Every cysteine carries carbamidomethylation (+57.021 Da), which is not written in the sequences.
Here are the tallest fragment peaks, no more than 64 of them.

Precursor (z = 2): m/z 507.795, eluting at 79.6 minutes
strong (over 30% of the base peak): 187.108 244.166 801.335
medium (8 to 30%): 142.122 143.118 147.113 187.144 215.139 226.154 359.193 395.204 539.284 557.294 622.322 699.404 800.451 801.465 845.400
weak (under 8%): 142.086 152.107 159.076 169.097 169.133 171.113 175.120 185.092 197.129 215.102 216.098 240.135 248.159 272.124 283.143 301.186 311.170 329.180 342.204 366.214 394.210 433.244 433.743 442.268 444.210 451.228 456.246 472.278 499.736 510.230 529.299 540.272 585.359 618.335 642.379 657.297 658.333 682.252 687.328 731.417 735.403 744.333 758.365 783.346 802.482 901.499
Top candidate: LTTGGLLDPK
Assignment confidence: secure
Modifications: none | Monoisotopic mass: 1013.5757 Da | Bonds covered: 9 of 9 | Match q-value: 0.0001 | Source protein: Uncharacterized protein (B9G79_17540, A0A1Z3NCP8) | Protein's organism: Bdellovibrio bacteriovorus | Measured neutral mass: 1013.575 Da | Residues whose order the peaks leave open: none
Fragment ions:
mz,ion
244.166,y2+
800.451,y8+
187.144,a2+
699.404,y7+
215.139,b2+
226.154,y2-H2O+
147.113,y1+
359.193,y3+
901.499,y9+
197.129,b2-H2O+
216.098,internal TGG
329.180,internal TGGL
642.379,y6+
472.278,y4+
342.204,internal LLD
585.359,y5+

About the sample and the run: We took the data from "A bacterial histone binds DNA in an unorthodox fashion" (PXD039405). Experimental condition: organism: Bdellovibrio bacteriovorus; material: cells; extract: whole cell extract; method: Q Exactive, HCD, 120 min gradient. Proteins were subjected to digestion with trypsin. The peptide ions were fragmented by HCD.